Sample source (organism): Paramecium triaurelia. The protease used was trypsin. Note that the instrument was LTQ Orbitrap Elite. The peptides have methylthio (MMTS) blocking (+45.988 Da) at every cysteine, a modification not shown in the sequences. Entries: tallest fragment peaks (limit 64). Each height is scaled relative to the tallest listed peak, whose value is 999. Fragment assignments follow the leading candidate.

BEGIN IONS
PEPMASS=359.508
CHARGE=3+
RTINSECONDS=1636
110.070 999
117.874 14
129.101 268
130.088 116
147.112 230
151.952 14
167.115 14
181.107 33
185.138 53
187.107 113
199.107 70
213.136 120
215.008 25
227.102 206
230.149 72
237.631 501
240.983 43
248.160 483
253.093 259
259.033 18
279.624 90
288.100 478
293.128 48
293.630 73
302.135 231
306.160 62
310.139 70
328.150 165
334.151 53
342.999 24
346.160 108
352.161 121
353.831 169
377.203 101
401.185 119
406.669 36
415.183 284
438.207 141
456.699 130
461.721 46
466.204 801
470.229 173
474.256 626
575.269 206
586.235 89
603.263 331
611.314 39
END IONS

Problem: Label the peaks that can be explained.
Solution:
147.11	y1
248.16	y2
377.20	y3
474.26	y4
237.63	y4++
611.31	y5
306.16	y5++
470.23	y8++
253.09	b2
352.16	b3
466.20	b4
603.26	b5
302.14	b5++
415.18	b7++
129.10	y1-H2O
130.09	y1-NH3
230.15	y2-H2O
334.15	b3-H2O
586.24	b5-NH3
293.13	b5-H2O++
406.67	b7-NH3++
456.70	b8-H2O++
438.21	a4
575.27	a5
353.83	precursor-NH3+++
199.11	internal PE-CO
227.10	internal PE
310.14	internal PET-H2O
328.15	internal PET
110.07	imm. H

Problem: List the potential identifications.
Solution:
- HDVNHPETK (prob. 99%)